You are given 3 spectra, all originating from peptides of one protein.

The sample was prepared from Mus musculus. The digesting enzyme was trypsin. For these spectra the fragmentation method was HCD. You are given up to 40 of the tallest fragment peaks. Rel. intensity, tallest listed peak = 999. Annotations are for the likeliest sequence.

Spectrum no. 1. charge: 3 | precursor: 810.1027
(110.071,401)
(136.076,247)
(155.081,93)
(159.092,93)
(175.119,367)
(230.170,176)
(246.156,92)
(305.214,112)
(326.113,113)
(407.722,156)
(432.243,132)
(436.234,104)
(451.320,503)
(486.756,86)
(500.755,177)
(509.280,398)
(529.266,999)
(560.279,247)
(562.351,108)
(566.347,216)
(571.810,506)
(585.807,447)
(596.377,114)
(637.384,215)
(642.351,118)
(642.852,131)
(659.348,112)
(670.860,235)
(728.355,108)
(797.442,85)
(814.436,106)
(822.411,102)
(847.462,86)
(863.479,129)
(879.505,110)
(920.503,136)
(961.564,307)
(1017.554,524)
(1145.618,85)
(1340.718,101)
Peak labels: 451.320 (y_1 +K[+304.2071]), 566.347 (y_2 +D), 637.384 (y_3 +A), 863.479 (y_5 +PE), 432.243 (y_5²⁺), 920.503 (y_6 +G), 1017.554 (y_7 +P), 509.280 (y_7²⁺), 1145.618 (y_9 +GA), 562.351 (b_3 +[+304.2071]-GLS), 814.436 (b_5 +HD), 407.722 (b_5²⁺), 436.234 (b_6²⁺ +G), 500.755 (b_7²⁺ +E), 529.266 (b_8²⁺ +G), 585.807 (b_9²⁺ +L), 642.351 (b_10²⁺ +L), 1340.718 (b_11 +G), 670.860 (b_11²⁺), 155.081 (int(PG)), 110.071 (imm(H)), 305.214 (intact tag), 642.852 (b_10²⁺ 13C)
Peptide candidates:
* [+304.2071]-GLSHDGEGLLGAPGPEADK[+304.2071] (almost certain, 99%)

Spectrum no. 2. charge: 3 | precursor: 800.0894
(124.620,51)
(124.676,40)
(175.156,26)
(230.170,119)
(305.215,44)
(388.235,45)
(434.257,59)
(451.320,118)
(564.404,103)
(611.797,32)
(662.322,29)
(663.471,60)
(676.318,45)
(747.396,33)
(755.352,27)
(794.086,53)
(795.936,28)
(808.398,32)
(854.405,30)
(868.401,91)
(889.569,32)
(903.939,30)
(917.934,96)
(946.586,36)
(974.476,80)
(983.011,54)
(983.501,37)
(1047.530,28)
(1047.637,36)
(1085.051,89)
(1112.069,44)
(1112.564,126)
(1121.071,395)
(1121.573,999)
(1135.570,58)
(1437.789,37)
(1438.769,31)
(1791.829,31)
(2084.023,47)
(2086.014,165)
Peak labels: 451.320 (y_1 +K[+304.2071]), 564.404 (y_2 +L), 663.471 (y_3 +V), 889.569 (y_5 +PE), 946.586 (y_6 +G), 1047.637 (y_7 +T), 795.936 (y_11²⁺), 983.011 (y_15²⁺), 434.257 (b_1 +[+304.2071]-E), 808.398 (b_5), 611.797 (b_8²⁺ +REE), 676.318 (b_9²⁺ +E), 755.352 (b_11²⁺ +TG), 868.401 (b_13²⁺ +PE), 917.934 (b_14²⁺ +V), 974.476 (b_15²⁺ +L), 794.086 (precursor-H2O³⁺), 305.215 (intact tag)
Peptide candidates:
* [+304.2071]-ETGSEREEETGPEVLK[+304.2071] (almost certain, 99%)

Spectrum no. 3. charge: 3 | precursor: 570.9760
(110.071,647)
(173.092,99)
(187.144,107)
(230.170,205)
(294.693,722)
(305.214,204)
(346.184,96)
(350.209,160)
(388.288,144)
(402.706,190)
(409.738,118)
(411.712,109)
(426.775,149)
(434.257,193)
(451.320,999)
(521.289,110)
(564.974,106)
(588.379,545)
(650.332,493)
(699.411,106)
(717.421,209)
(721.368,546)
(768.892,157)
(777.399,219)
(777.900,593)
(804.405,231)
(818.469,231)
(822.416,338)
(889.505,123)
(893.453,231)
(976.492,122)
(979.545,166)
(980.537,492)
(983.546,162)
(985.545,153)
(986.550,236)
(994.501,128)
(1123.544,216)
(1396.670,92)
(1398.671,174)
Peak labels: 451.320 (y_1 +K[+304.2071]), 588.379 (y_2 +H), 294.693 (y_2²⁺), 717.421 (y_3 +E), 818.469 (y_4 +T), 409.738 (y_4²⁺), 889.505 (y_5 +A), 434.257 (b_1 +[+304.2071]-E), 521.289 (b_2 +S), 650.332 (b_3 +E), 721.368 (b_4 +A), 822.416 (b_5 +T), 893.453 (b_6 +A), 994.501 (b_7 +T), 1123.544 (b_8 +E), 699.411 (y_3-H2O), 350.209 (y_3-H2O²⁺), 804.405 (b_5-H2O), 976.492 (b_7-H2O), 564.974 (precursor-H2O³⁺), 173.092 (int(AT)), 110.071 (imm(H)), 305.214 (intact tag)
Peptide candidates:
* [+304.2071]-ESEATATEHK[+304.2071] (almost certain, 99%)

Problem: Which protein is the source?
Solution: Glutamate rich 3 (Erich3, F6QRE9).